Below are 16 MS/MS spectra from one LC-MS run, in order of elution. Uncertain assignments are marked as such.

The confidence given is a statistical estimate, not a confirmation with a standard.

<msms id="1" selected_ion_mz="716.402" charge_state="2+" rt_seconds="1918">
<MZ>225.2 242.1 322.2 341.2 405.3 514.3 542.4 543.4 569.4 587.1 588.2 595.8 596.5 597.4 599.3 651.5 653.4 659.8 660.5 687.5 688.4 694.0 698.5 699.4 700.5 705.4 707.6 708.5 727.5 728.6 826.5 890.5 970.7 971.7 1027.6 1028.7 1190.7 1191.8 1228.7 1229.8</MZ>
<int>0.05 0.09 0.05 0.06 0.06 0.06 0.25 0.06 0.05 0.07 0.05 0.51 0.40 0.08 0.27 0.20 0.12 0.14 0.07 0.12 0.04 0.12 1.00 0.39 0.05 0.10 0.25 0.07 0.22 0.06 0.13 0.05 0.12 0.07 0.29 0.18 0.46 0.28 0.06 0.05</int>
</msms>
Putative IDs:
- IQYGGSVK(cam)PANIK: 70%
Measured neutral mass: 1430.789 Da
Labelled peaks:
b2-NH3: 225.2
b2: 242.1
b3: 405.3
y10²⁺: 514.3
y5: 542.4
y5 iso1: 543.4
y11²⁺: 595.8
y12²⁺: 659.8
b7-H2O: 687.5
b7: 705.4
parent-H2O²⁺: 707.6
y6: 727.5
y6 iso1: 728.6
y7: 826.5
b8: 890.5
y9: 970.7
y9 iso1: 971.7
y10: 1027.6
y10 iso1: 1028.7
y11: 1190.7
y11 iso1: 1191.8

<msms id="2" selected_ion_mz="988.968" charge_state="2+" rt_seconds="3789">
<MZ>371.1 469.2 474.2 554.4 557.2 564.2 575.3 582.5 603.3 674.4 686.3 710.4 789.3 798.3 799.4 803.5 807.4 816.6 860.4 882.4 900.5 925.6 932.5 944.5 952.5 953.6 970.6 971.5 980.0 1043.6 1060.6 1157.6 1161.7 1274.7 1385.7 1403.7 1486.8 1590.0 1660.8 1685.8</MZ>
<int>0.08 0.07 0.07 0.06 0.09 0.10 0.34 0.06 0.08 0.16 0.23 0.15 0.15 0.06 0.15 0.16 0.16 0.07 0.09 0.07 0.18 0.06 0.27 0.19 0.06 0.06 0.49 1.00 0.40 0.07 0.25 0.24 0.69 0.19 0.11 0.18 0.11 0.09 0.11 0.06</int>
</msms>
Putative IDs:
- QM(cam)AGEEITQEEVTQAQK: 30%
- (cam)-QMAGEEITQEEVTQAQK: 20%
- QMAGE(cam)EITQEEVTQAQK: 5%
The doubt is over which residue is modified.
Measured neutral mass: 1975.921 Da
Labelled peaks (first sequence):
b3-NH3: 371.1
y4: 474.2
b5-NH3: 557.2
y5: 575.3
y6: 674.4
b6-NH3: 686.3
b7-H2O: 798.3
b7-NH3: 799.4
y7: 803.5
b7: 816.6
b8-NH3: 900.5
y8: 932.5
parent-H2O²⁺: 980.0
y9-NH3: 1043.6
y9: 1060.6
b10-NH3: 1157.6
y10: 1161.7
y11: 1274.7
b12-NH3: 1385.7
y12: 1403.7
b13-NH3: 1486.8
y14: 1590.0
y15: 1660.8
b15-NH3: 1685.8

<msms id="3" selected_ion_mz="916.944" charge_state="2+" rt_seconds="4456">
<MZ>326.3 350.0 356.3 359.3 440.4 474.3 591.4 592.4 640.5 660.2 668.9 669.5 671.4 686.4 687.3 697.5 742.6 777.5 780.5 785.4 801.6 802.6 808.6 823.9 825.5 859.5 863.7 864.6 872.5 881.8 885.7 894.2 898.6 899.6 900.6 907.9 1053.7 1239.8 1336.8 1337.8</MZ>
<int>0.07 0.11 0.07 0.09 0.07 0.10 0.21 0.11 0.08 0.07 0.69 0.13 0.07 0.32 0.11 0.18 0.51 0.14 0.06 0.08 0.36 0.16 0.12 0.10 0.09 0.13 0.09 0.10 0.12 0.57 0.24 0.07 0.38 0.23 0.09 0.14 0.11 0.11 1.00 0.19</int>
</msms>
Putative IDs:
- DAYFPGEEVQGTVH(cam)VK: 70%
Measured neutral mass: 1831.873 Da
Labelled peaks:
y3: 440.4
y5: 640.5
y12-H2O²⁺: 660.2
y12²⁺: 668.9
y6: 697.5
y13²⁺: 742.6
b7: 780.5
y7-NH3: 808.6
y14²⁺: 823.9
y7: 825.5
y15²⁺: 859.5
parent-H2O²⁺: 907.9
y9: 1053.7
y11: 1239.8
y12: 1336.8
y12 iso1: 1337.8

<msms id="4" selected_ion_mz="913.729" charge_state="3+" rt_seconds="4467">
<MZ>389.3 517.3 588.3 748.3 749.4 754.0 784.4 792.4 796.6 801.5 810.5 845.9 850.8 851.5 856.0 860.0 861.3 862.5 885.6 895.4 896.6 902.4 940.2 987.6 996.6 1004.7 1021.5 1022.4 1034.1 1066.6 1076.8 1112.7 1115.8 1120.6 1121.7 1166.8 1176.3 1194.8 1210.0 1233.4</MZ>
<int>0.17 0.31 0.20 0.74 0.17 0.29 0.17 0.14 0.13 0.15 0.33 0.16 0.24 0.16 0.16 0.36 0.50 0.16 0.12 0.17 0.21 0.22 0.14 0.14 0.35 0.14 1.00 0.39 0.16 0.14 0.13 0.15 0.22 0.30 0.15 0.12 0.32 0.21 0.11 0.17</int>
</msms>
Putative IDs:
- TSYGTYEDC(cam)KDADIVC(cam)IC(cam)AGANQK: 90%
Share of listed intensity explained: 72%
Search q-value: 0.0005
Measured neutral mass: 2738.165 Da
Labelled peaks:
y3: 389.3
y5: 517.3
y6: 588.3
y7: 748.3
y7 iso1: 749.4
b13²⁺: 754.0
b14-H2O²⁺: 801.5
b14²⁺: 810.5
b15²⁺: 860.0
y8: 861.3
b16²⁺: 940.2
b17-H2O²⁺: 987.6
b17²⁺: 996.6
y9: 1021.5
y9 iso1: 1022.4
y18²⁺: 1034.1
b18²⁺: 1076.8
y19²⁺: 1115.8
y10: 1120.6
y10 iso1: 1121.7
b21²⁺: 1176.3
y21²⁺: 1194.8
b22²⁺ or y11: 1233.4

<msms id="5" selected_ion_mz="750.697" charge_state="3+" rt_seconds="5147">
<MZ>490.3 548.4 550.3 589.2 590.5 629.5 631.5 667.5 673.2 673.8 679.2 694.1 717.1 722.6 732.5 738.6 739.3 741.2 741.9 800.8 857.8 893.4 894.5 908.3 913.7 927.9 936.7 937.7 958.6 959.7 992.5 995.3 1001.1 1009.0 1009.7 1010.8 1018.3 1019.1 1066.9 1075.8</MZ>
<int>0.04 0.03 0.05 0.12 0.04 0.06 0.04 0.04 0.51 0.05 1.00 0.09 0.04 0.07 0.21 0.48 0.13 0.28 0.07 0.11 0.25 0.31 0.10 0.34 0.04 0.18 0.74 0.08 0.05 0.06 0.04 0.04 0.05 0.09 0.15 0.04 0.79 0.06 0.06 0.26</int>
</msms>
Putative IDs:
- VDYGTNNVTNLVEYNYDKK selected as M+1: 85%
Share of listed intensity explained: 52%
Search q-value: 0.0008
Measured neutral mass: 2249.069 Da (M+1 peak)
Labelled peaks:
y5: 667.5
y17³⁺: 679.2
y11²⁺: 694.1
y13²⁺: 800.8
y14²⁺: 857.8
y15²⁺: 908.3
y16²⁺: 936.7
y17-H2O²⁺: 1009.0
y17²⁺: 1018.3
y18²⁺: 1075.8

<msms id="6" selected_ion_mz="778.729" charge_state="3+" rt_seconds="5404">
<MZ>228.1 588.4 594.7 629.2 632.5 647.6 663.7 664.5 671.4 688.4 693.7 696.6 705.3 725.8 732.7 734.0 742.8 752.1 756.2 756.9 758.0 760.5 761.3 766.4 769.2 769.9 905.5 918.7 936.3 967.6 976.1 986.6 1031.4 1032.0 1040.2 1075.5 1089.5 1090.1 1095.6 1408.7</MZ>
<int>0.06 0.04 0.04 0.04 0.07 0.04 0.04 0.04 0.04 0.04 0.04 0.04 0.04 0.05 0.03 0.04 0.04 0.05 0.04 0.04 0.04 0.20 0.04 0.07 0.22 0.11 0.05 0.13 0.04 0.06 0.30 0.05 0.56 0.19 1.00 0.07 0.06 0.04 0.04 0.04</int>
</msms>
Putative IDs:
- (cam)-VVQDGNEHPIIGLDNEALSTR: 35%
Measured neutral mass: 2333.165 Da
Labelled peaks:
a2: 228.1
y11²⁺: 594.7
y8: 905.5
y17²⁺: 918.7
b8: 936.3
y18²⁺: 976.1
b18²⁺: 986.6
y19-H2O²⁺ or y19-NH3²⁺: 1031.4
y19²⁺: 1040.2
y10: 1075.5
y20²⁺: 1089.5

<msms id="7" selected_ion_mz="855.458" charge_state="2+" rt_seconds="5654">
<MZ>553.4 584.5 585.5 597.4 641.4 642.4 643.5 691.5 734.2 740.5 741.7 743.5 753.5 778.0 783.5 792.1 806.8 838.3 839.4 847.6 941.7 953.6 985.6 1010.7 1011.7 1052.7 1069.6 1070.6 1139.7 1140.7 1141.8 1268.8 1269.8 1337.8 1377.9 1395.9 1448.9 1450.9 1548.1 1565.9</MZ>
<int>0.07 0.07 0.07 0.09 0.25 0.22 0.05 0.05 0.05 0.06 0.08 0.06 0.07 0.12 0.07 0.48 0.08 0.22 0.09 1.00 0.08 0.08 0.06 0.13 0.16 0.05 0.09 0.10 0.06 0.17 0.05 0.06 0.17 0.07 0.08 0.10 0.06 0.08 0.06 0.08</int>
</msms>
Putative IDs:
- VGN(deam)GLEEGVNVGPIINK: 95%
Share of listed intensity explained: 23%
Measured neutral mass: 1708.901 Da
Labelled peaks:
b6-H2O: 553.4
y5: 584.5
y6: 641.4
y13²⁺: 691.5
y7: 740.5
b9-H2O: 838.3
y9: 953.6
y10: 1010.7
b11: 1069.6
y11: 1139.7
y12: 1268.8

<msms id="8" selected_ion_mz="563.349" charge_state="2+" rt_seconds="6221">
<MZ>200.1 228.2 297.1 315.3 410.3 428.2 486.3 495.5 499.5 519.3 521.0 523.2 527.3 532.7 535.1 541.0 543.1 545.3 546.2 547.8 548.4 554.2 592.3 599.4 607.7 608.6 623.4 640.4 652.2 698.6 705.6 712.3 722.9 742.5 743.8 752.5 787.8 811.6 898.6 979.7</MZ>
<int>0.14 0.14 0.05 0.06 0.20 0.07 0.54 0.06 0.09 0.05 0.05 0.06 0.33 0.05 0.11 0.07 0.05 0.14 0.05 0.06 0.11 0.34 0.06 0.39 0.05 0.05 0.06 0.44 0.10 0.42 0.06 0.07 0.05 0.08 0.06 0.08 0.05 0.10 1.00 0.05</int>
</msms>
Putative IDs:
- (cam)-AVSLVLPELK: 80%
Measured neutral mass: 1124.683 Da
Labelled peaks:
a2: 200.1
b2: 228.2
b3-H2O: 297.1
b3: 315.3
b4-H2O: 410.3
b4: 428.2
y4: 486.3
y9²⁺ or a5: 499.5
b5: 527.3
parent-H2O²⁺: 554.2
y5: 599.4
b6: 640.4
y6: 698.6
y7: 811.6
y8: 898.6

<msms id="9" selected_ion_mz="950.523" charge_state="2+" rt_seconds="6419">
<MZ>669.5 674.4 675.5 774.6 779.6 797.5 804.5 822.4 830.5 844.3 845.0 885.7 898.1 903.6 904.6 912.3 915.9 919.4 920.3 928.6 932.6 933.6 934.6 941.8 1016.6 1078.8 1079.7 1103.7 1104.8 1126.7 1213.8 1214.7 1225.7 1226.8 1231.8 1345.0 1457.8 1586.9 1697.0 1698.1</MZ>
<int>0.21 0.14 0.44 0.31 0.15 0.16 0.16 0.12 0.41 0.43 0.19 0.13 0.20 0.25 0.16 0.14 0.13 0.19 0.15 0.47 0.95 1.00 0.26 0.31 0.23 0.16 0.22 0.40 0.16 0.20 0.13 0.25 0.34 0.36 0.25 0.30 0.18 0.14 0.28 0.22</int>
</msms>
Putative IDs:
- (cam)-KQELLQSLEVGSVLDGK: 70%
Measured neutral mass: 1899.031 Da
Labelled peaks:
b5: 669.5
y7: 675.5
y8: 774.6
b6-H2O: 779.6
b6: 797.5
y9-H2O: 885.7
y9: 903.6
y9 iso1: 904.6
parent-H2O²⁺: 941.8
y10: 1016.6
y11: 1103.7
y11 iso1: 1104.8
b9: 1126.7
y12-H2O: 1213.8
y12-NH3: 1214.7
b10: 1225.7
y12: 1231.8
y13: 1345.0
y14: 1457.8
y15: 1586.9
b15: 1697.0
b15 iso1: 1698.1

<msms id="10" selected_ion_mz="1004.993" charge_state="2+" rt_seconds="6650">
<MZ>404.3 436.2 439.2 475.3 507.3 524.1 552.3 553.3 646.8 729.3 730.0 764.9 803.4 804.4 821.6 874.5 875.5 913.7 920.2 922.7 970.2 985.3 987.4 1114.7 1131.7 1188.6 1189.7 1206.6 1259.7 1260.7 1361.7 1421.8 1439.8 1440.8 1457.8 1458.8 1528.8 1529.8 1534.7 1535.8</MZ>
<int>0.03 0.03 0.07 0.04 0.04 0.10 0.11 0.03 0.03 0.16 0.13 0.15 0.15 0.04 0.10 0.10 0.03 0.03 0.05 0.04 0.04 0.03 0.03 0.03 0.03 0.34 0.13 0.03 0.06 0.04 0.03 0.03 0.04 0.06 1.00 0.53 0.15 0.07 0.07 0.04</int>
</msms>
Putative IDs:
- LGFYAPTAGQEASQIATHF: 99%
Share of listed intensity explained: 85%
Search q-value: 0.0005
Measured neutral mass: 2007.971 Da
Labelled peaks:
y3: 404.3
y4: 475.3
b5: 552.3
b5 iso1: 553.3
y14²⁺: 729.3
y15²⁺: 764.9
y7 or b8-H2O: 803.4
b8: 821.6
y8: 874.5
y8 iso1: 875.5
y17²⁺: 920.2
y10-NH3: 1114.7
y10: 1131.7
y11: 1188.6
y11 iso1: 1189.7
b12: 1206.6
y12: 1259.7
y12 iso1: 1260.7
b14: 1421.8
y14-H2O: 1439.8
y14-NH3: 1440.8
y14: 1457.8
y14 iso1: 1458.8
y15: 1528.8
y15 iso1: 1529.8
b15: 1534.7
b15 iso1: 1535.8

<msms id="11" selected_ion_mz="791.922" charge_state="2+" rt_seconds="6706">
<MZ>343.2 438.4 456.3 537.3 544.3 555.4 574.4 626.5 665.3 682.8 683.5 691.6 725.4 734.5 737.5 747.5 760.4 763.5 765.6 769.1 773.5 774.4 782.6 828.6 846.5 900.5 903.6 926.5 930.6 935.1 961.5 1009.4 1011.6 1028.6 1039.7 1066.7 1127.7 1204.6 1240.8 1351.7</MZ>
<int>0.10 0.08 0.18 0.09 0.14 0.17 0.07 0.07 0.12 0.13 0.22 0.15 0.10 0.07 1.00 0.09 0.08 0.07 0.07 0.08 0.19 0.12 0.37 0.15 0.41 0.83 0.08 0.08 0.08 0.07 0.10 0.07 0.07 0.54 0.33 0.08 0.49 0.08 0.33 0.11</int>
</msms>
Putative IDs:
- TAAVIVQYPNFFGR: 99%
Share of listed intensity explained: 69%
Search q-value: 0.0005
Measured neutral mass: 1581.829 Da
Labelled peaks:
b4: 343.2
b5-H2O: 438.4
b5: 456.3
b6-H2O: 537.3
b6: 555.4
b7: 683.5
y6: 737.5
parent-H2O²⁺: 782.6
b8-H2O: 828.6
b8: 846.5
y7: 900.5
b9-NH3: 926.5
y8-NH3: 1011.6
y8: 1028.6
y9: 1127.7
b11: 1204.6
y10: 1240.8
b12: 1351.7

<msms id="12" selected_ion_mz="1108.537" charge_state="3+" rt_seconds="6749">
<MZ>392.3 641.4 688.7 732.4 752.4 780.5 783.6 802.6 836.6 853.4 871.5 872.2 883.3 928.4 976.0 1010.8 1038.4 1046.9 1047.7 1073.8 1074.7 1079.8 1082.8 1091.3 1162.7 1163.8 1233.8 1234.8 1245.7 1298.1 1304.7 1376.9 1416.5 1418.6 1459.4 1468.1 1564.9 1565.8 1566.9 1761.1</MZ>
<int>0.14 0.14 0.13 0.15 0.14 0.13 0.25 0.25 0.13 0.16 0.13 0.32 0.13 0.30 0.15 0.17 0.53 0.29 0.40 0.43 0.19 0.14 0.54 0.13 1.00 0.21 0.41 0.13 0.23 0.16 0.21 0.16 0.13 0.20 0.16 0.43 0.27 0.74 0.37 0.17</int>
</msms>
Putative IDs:
- HDIQPVNTINN(deam)GAIASIPDDSAVEVNC(cam)VMTK: 25%
- HDIQPVN(deam)TINNGAIASIPDDSAVEVNC(cam)VMTK: 5%
The doubt is over which residue is modified.
Measured neutral mass: 3322.589 Da
Labelled peaks (first sequence):
b13²⁺: 688.7
y6: 752.4
b15²⁺: 780.5
y16²⁺: 883.3
y19²⁺: 1010.8
y9: 1079.8
b12: 1304.7
y13: 1468.1
y14: 1564.9

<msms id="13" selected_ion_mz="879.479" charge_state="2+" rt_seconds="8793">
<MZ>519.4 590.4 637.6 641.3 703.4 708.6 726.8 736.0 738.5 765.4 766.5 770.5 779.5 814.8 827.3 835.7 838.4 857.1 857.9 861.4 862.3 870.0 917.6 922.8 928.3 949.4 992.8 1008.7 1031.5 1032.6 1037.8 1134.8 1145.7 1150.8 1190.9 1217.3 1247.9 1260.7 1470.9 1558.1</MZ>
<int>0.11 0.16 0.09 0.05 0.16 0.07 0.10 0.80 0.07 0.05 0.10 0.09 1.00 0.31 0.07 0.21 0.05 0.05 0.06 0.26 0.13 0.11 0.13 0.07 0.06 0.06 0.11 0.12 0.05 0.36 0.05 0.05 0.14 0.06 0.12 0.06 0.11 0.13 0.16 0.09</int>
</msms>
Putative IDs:
- TVSPLDIDTIIASVE(cam)K: 65%
Measured neutral mass: 1756.943 Da
Labelled peaks:
y4: 519.4
y5: 590.4
y6: 703.4
b7-H2O: 708.6
y13²⁺: 736.0
y14-H2O²⁺: 770.5
y14²⁺: 779.5
y8: 917.6
y9: 1032.6
b10-H2O: 1037.8
y10: 1145.7
b11-H2O: 1150.8
y11: 1260.7
y13: 1470.9
y14: 1558.1

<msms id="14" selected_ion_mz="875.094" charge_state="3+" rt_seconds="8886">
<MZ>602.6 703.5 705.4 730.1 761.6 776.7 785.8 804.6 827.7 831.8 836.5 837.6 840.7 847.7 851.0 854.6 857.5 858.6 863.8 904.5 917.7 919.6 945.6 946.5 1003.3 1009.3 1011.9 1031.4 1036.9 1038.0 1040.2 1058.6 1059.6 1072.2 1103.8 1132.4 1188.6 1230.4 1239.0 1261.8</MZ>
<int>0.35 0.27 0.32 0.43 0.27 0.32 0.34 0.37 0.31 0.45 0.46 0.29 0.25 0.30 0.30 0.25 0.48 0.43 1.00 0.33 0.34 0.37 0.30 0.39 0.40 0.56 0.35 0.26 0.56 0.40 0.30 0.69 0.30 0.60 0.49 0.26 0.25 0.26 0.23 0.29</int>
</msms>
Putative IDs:
- (cam)-DFDHMLEIANNTEYGLTGALLTK: 45%
- DFDH(cam)MLEIANNTEYGLTGALLTK: 10%
The doubt is over which residue is modified.
Measured neutral mass: 2622.260 Da
Labelled peaks (first sequence):
y6: 602.6
y7 or b5: 703.5
b12²⁺: 730.1
b15²⁺ or y17²⁺: 904.5
b7: 945.6
b17²⁺: 1011.9
y10: 1036.9
y10 iso1: 1038.0
b18²⁺: 1040.2
b8: 1058.6
b8 iso1: 1059.6
b20²⁺: 1132.4
b21²⁺: 1188.6
b22-H2O²⁺: 1230.4
b22²⁺: 1239.0

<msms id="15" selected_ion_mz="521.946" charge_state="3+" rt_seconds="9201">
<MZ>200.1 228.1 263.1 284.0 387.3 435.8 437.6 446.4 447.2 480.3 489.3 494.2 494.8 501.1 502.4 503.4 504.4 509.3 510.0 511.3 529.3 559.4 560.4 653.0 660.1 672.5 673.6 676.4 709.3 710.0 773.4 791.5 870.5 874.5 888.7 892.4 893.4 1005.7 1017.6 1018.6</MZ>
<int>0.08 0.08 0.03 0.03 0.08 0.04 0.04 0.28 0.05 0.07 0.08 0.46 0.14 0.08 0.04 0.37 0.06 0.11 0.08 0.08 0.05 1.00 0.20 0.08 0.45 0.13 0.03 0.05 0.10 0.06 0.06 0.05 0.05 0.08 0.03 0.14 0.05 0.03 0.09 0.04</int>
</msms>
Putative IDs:
- (cam)-AVDSVFDTILDALK: 70%
Measured neutral mass: 1562.816 Da
Labelled peaks:
a2: 200.1
b2: 228.1
y8-H2O²⁺: 435.8
y4: 446.4
y4 iso1: 447.2
b9-H2O²⁺: 494.2
b9²⁺: 503.4
y9-H2O²⁺: 509.3
b5-H2O: 511.3
b5: 529.3
y5: 559.4
y5 iso1: 560.4
b12²⁺: 653.0
y12-H2O²⁺: 660.1
y6: 672.5
y6 iso1: 673.6
b6: 676.4
b13²⁺: 709.3
y7: 773.4
b7: 791.5
y8-H2O: 870.5
b8: 892.4
b8 iso1: 893.4
y9-H2O: 1017.6

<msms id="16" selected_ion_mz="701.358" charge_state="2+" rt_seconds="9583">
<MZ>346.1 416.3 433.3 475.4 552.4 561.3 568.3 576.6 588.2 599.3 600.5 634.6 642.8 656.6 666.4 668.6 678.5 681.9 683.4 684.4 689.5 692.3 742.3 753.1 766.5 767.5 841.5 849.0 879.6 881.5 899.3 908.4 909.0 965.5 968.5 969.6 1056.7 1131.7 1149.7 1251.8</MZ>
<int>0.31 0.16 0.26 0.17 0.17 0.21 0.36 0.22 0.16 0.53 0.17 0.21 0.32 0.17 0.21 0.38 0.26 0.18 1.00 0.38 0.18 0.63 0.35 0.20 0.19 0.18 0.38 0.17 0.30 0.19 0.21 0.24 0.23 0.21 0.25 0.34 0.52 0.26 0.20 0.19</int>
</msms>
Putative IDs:
- (+26)-LLYYYVQSPMV: 85%
Share of listed intensity explained: 26%
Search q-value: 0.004
Measured neutral mass: 1400.701 Da
Labelled peaks:
y3: 346.1
b3: 416.3
y4: 433.3
y5 or b4-H2O: 561.3
parent-H2O²⁺: 692.3
b5: 742.3
b6: 841.5
y8-H2O: 968.5
b7: 969.6

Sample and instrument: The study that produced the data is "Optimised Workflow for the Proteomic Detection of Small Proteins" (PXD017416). The analysed material came from Bacillus subtilis subsp. subtilis str. 168. Recorded for this sample: strain: 168 trp+; material: cells; extract: trypsin digest; method: LTQ Orbitrap Elite, CID. Digest: trypsin. MS/MS fragmentation: CID. The fragment scans are low resolution (about ±0.5 m/z).